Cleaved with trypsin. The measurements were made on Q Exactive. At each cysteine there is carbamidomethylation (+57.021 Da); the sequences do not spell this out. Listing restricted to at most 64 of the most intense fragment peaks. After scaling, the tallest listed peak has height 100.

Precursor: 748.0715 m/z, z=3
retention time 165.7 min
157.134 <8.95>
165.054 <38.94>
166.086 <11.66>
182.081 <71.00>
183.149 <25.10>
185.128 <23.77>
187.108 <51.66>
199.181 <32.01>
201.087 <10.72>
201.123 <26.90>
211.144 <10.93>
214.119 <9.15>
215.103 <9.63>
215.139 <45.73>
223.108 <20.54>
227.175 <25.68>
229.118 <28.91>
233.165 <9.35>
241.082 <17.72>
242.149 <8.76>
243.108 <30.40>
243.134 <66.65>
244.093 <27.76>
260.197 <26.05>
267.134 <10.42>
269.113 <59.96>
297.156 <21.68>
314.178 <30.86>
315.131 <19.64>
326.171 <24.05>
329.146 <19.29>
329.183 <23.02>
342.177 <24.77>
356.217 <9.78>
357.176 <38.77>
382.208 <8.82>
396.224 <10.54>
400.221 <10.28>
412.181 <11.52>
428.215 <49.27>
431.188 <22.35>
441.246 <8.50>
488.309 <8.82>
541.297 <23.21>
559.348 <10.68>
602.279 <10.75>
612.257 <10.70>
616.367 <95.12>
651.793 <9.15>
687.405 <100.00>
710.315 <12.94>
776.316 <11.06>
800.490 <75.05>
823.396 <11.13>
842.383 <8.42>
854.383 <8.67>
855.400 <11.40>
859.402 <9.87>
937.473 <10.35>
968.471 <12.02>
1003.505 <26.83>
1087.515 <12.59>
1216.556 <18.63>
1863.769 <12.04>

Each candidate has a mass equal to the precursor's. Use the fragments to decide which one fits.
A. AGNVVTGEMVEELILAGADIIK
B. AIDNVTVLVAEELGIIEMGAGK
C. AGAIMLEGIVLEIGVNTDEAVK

Candidate A, AGNVVTGEMVEELILAGADIIK.

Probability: 0.99
Interpreted peaks: internal LAG 242.149 | b3 243.108 | internal GAD 244.093 | y2 260.197 | internal AGAD 315.131 | b4 342.177 | internal ELI 356.217 | internal GADI 357.176 | b5 441.246 | y4 488.309 | y5 559.348 | y6 616.367 | y7 687.405 | y8 800.490 | b9-17 842.383 | b9 859.402 | b11 1087.515 | b12 1216.556